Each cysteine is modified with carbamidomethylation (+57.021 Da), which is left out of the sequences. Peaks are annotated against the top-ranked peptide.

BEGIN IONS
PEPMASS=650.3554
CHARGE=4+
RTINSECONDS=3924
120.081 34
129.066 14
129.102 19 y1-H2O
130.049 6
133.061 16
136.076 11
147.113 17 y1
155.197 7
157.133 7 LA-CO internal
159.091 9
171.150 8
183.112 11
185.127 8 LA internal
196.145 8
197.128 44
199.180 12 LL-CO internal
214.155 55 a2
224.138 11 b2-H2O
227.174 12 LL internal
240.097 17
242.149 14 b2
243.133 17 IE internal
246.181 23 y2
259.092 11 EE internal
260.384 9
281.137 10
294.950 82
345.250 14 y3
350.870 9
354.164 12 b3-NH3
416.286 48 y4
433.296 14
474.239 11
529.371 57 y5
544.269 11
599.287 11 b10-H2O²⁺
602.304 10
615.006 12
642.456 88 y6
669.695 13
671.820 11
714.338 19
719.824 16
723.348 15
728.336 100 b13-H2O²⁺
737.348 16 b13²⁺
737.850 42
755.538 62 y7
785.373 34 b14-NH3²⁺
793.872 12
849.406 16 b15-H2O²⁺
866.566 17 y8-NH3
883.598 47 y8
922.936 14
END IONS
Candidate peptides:
  QIEETIDRETSGNLEQLLLAVVK 0.99
Modified residues: none
Calculated monoisotopic mass: 2597.3912 Da
Error: +0.5 ppm
Share of listed intensity explained: 59%
Backbone bonds with an ion: 10 of 22
Measured neutral mass: 2597.392 Da
Cleavage: one end was not made by the enzyme
Order not fixed by the main ion series: Q1-I2, E3-N13, L14-E15

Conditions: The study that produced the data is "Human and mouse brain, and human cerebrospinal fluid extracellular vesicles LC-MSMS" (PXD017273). Species listed for the study: Homo sapiens and Mus musculus. The study develops and quality-controls protocols for separating extracellular vesicles from human and mouse brain tissue and from human cerebrospinal fluid, characterising them biophysically and by proteomics. This deposited run covers the proteome of extracellular vesicles isolated from human cerebrospinal fluid. The sample: material: cerebrospinal fluid extracellular vesicles; extract: phosphatidylserine affinity capture (MagCapture), in-gel digestion. The protease used was trypsin. Spectra were recorded on Q Exactive HF using HCD fragmentation.